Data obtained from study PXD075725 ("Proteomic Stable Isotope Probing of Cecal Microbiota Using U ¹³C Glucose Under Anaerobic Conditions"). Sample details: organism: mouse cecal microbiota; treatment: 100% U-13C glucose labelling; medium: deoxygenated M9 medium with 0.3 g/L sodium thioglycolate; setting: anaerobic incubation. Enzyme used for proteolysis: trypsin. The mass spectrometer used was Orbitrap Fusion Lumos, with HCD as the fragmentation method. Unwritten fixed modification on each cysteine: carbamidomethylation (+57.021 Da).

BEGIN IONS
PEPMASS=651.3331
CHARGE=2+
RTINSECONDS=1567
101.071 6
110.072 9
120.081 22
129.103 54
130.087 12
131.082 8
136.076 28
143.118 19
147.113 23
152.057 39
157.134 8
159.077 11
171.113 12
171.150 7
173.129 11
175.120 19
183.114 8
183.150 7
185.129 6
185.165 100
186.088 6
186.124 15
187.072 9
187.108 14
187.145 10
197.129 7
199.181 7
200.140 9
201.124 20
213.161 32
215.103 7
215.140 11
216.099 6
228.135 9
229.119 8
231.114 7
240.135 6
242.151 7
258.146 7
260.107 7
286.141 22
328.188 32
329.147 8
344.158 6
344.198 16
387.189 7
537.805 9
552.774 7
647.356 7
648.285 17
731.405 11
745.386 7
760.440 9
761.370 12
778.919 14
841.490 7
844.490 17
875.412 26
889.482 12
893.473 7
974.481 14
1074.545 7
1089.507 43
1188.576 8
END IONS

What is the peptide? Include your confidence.
IVDVNLNEEEK [99%]

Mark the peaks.
- 129.103: y_1-H2O
- 130.087: y_1-NH3
- 147.113: y_1
- 185.165: a_2
- 213.161: b_2
- 258.146: y_2-H2O
- 328.188: b_3
- 329.147: int DVN
- 387.189: y_3-H2O
- 648.285: y_5
- 761.370: y_6
- 875.412: y_7
- 974.481: y_8
- 1089.507: y_9
- 1188.576: y_10